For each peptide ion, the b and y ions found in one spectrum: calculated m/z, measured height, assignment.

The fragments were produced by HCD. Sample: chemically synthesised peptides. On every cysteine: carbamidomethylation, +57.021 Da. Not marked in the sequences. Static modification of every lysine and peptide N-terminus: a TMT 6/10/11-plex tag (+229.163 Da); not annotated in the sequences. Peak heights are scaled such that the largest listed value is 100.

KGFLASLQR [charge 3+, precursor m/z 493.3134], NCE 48
> 175.119  100 y(1)
> 294.218  10 b(1)++
> 303.178  13 y(2)
> 322.728  24 b(2)++
> 396.263  100 b(3)++
> 416.262  10 y(3)
> 452.805  84 b(4)++
> 488.323  69 b(5)++
> 503.294  12 y(4)
> 531.839  23 b(6)++
> 574.331  20 y(5)
> 587.428  5 b(1)
> 644.450  4 b(2)
> 687.415  11 y(6)
> 791.518  6 b(3)
> 834.483  5 y(7)
> 891.505  17 y(8)

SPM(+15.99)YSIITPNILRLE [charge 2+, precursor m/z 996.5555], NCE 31
> 261.145  2 y(2)
> 317.202  100 b(1)
> 417.246  5 y(3)
> 530.330  4 y(4)
> 561.290  5 b(3)
> 643.414  2 y(5)
> 724.354  4 b(4)
> 811.386  5 b(5)
> 838.458  11 y(14)++
> 854.509  24 y(7)
> 866.487  13 b(13)++
> 923.029  10 b(14)++
> 924.470  6 b(6)
> 955.557  33 y(8)
> 1037.554  7 b(7)
> 1068.641  12 y(9)
> 1138.602  7 b(8)
> 1181.725  5 y(10)
> 1268.757  5 y(11)
> 1431.821  2 y(12)
> 1675.909  1 y(14)

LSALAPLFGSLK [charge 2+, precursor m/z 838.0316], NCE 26
> 343.254  24 b(1)
> 376.276  17 y(1)
> 430.286  11 b(2)
> 489.360  5 y(2)
> 495.813  3 y(7)++
> 501.323  21 b(3)
> 531.331  1 y(8)++
> 576.392  5 y(3)
> 614.407  43 b(4)
> 633.413  15 y(4)
> 685.445  100 b(5)
> 780.482  11 y(5)
> 782.497  1 b(6)
> 895.581  7 b(7)
> 990.619  80 y(7)
> 1042.650  6 b(8)
> 1061.656  25 y(8)
> 1099.671  3 b(9)
> 1174.740  10 y(9)
> 1186.703  2 b(10)
> 1245.777  5 y(10)
> 1299.787  4 b(11)
> 1332.809  14 y(11)

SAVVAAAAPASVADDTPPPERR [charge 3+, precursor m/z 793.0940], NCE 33
> 175.119  27 y(1)
> 317.202  13 b(1)
> 327.688  13 y(5)++
> 331.220  20 y(2)
> 376.214  40 y(6)++
> 388.239  13 b(2)
> 426.738  100 y(7)++
> 484.251  47 y(8)++
> 487.308  27 b(3)
> 586.376  27 b(4)
> 657.413  33 b(5)
> 728.450  40 b(6)
> 751.421  13 y(6)
> 754.379  20 y(14)++
> 799.488  47 b(7)
> 852.469  13 y(7)
> 870.525  80 b(8)
> 896.453  13 y(18)++
> 945.987  13 y(19)++
> 967.496  7 y(8)
> 1410.779  13 b(14)
> 1525.806  13 b(15)

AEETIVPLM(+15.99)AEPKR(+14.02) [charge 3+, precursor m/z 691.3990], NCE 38
> 189.135  33 y(1)
> 301.207  28 b(1)
> 322.226  73 y(3)++
> 386.748  8 y(4)++
> 422.266  19 y(5)++
> 430.250  30 b(2)
> 495.784  3 y(6)++
> 559.292  32 b(3)
> 600.852  19 y(8)++
> 643.445  23 y(3)
> 650.386  6 y(9)++
> 660.340  99 b(4)
> 757.452  1 y(11)++
> 772.488  6 y(4)
> 773.424  100 b(5)
> 821.974  1 y(12)++
> 843.525  12 y(5)
> 872.493  90 b(6)
> 886.495  1 y(13)++
> 942.531  1 b(13)++
> 969.545  1 b(7)
> 990.560  2 y(6)
> 1082.630  4 b(8)
> 1200.697  11 y(8)
> 1299.766  2 y(9)